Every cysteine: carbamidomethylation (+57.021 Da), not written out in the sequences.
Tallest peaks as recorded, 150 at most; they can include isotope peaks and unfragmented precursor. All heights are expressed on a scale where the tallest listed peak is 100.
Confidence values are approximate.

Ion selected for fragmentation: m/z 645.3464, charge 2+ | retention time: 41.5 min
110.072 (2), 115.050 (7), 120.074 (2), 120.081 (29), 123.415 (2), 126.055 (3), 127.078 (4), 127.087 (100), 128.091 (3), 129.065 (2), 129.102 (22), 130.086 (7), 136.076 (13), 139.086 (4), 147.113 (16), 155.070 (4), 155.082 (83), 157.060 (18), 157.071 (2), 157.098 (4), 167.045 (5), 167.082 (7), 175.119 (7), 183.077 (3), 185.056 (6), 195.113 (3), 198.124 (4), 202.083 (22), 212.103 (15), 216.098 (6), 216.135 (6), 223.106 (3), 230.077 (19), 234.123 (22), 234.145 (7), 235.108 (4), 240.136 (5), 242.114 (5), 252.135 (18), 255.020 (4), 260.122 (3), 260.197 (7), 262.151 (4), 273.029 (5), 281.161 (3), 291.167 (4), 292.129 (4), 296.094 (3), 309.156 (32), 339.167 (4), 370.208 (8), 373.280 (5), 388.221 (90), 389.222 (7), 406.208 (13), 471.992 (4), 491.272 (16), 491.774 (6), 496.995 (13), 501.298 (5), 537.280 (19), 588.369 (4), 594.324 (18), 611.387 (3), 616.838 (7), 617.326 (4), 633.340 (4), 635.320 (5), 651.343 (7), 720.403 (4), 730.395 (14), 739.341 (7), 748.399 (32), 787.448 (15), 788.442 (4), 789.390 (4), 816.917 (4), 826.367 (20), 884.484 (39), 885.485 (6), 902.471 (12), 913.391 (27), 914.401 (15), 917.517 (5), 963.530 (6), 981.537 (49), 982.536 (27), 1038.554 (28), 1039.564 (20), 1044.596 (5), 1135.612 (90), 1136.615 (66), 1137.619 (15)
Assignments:
147.113 → y1 +K
234.145 → y2 +S
291.167 → y3 +G
388.221 → y4 +P
884.484 → y10
981.537 → y11 +P
491.272 → y11(2+)
1038.554 → y12 +G
1135.612 → y13 +P
616.838 → y14(2+) +P
155.082 → b2 +GP
252.135 → b3 +P
309.156 → b4 +G
406.208 → b5 +P
789.390 → b10
902.471 → b11 +L
129.102 → y1-H2O
130.086 → y1-NH3
216.135 → y2-H2O
370.208 → y4-H2O
963.530 → y11-H2O
234.123 → b3-H2O
127.087 → a2
281.161 → a4
195.113 → internal PP
216.098 → internal GSA
242.114 → internal PGS
339.167 → internal PPGS
128.091 → a2 13C
389.222 → y4 13C
491.774 → y11(2+) 13C
885.485 → y10 13C
982.536 → y11 13C
1039.564 → y12 13C
1136.615 → y13 13C
1137.619 → y13 13C2
Top hit: GPPGPPGSAALPGSK (prob. 99%)
Mods: none; Elemental formula: C57H92N16O18; Calculated mass: 1288.6776 Da; Precursor mass error: +0.5 ppm; Intensity explained: 65%; Protein: Collagen alpha-2(IV) chain (COL4A2, P08572); Protein positions: 1296-1310; Precursor neutral mass: 1288.678 Da

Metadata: The sample was obtained from Homo sapiens. Digestion was done with trypsin. Ions fragmented via HCD.